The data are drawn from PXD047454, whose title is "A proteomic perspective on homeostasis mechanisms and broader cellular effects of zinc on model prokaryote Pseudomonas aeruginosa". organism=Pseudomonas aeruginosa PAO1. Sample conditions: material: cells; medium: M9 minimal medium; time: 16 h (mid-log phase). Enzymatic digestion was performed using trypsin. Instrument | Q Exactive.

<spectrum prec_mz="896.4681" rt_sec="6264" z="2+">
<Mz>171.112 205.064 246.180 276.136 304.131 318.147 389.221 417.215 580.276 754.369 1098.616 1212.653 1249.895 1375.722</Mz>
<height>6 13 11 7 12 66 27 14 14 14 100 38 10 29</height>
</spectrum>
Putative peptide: IGM(+15.99)VYNPGEANSVVVVK
Chance of being right: 0.90
Modifications: oxidation on M3
Molecular formula: C79H130N20O25S
Monoisotopic mass: 1790.9237 Da
Matched intensity: 91%
Bonds covered: 6 of 16
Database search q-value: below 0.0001
From protein: ABC transporter substrate-binding protein (PA3836, Q9HXG8)
Position in protein: 165-181
Organism: Pseudomonas aeruginosa
Residues whose order the peaks leave open: I1-G2, P7-V15, V16-K17
Fragment annotation: 171.112 (b2); 205.064 (int(GM(+15.99))); 246.180 (y2); 304.131 (int(GM(+15.99)V)); 318.147 (b3); 389.221 (a4); 417.215 (b4); 580.276 (b5); 1098.616 (y11); 1212.653 (y12); 1375.722 (y13)